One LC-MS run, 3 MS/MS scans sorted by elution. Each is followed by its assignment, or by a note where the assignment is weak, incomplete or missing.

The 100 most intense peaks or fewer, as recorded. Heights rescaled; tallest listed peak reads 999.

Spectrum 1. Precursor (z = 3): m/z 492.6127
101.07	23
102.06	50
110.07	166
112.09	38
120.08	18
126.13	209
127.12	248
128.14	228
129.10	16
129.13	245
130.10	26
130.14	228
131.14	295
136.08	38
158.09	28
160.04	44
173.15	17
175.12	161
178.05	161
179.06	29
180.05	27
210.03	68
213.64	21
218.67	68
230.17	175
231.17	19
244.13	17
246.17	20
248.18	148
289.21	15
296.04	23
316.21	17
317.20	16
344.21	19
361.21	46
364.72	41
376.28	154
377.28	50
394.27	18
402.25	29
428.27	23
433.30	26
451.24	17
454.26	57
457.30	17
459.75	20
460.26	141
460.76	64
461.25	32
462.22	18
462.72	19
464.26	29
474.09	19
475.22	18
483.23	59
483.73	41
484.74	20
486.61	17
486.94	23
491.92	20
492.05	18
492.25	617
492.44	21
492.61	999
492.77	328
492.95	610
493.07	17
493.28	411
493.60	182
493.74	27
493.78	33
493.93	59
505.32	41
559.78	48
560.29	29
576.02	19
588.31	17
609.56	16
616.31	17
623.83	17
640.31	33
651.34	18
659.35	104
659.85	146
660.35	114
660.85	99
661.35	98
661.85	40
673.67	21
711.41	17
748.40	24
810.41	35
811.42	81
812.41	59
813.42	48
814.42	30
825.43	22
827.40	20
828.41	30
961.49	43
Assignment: [+229.1629]-NIRDNEEK[+229.1629]
Confidence: 0.65
Alternative assignments: another sequence or form (confidence 0.35)
Fragment ions:
376.28 y1+
505.32 y2+
748.40 y4+
344.21 b1+
457.30 b2+
364.72 b4++
711.41 b4-NH3+
825.43 b5-NH3+
316.21 a1+
486.61 parent-H2O+++
486.94 parent-NH3+++
492.61 parent+++
102.06 immonium E
112.09 immonium R-NH3
230.17 whole tag
126.13 tag reporter
127.12 tag reporter
128.14 tag reporter
129.13 tag reporter
130.14 tag reporter
131.14 tag reporter
231.17 whole tag isotope
377.28 y1+ isotope
492.95 parent+++ isotope

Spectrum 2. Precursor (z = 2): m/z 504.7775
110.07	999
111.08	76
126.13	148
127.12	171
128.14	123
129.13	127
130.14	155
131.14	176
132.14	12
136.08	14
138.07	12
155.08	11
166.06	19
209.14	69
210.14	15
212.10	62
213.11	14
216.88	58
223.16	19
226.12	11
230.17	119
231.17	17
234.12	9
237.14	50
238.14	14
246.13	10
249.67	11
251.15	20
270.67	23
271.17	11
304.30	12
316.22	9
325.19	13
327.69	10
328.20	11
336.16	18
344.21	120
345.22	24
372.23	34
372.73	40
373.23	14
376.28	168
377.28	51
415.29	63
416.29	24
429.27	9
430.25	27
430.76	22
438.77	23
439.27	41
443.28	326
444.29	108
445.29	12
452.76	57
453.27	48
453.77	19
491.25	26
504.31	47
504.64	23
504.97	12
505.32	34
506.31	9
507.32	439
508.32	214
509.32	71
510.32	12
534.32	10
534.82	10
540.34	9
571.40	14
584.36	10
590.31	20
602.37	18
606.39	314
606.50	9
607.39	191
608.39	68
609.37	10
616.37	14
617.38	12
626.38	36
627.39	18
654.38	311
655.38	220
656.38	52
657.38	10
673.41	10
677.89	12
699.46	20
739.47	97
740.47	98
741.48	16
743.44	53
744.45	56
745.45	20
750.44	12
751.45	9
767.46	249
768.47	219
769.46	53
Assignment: unassigned
Seems to contain ions of: [+229.1629]-NVPNLHVMK[+229.1629] (3+, m/z 503.97): y1+ 376.28, b2+ 443.28, y2+ 507.32, b3+ 540.34, y3+ 606.39, b4+ 654.38, y4+ 743.44, b5+ 767.46

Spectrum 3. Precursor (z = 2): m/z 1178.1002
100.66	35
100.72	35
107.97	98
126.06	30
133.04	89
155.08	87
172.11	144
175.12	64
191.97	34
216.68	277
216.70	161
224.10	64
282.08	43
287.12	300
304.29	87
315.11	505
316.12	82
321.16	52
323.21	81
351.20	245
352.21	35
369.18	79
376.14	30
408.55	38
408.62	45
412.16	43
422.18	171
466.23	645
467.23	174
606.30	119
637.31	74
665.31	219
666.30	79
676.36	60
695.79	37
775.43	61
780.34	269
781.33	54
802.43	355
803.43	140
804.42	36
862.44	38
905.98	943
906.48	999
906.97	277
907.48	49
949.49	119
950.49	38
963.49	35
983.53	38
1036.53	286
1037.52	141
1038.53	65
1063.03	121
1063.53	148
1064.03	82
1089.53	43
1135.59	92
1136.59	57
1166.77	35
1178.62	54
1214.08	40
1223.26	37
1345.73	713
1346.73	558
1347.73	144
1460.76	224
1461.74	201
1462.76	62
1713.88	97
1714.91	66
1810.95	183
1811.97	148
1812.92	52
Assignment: no reliable match

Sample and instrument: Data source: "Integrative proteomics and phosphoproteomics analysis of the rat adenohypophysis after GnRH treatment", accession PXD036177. Species of origin: Rattus norvegicus. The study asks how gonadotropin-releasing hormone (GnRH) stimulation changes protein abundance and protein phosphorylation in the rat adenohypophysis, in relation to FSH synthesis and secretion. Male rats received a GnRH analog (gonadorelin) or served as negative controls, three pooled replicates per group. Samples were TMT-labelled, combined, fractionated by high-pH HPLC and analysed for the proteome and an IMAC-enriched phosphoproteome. Sample details: material: adenohypophysis; multiplexed conditions: negative control and GnRH (gonadorelin) treated. Peptides were produced with trypsin as the protease. Setup: Q Exactive HF, HCD.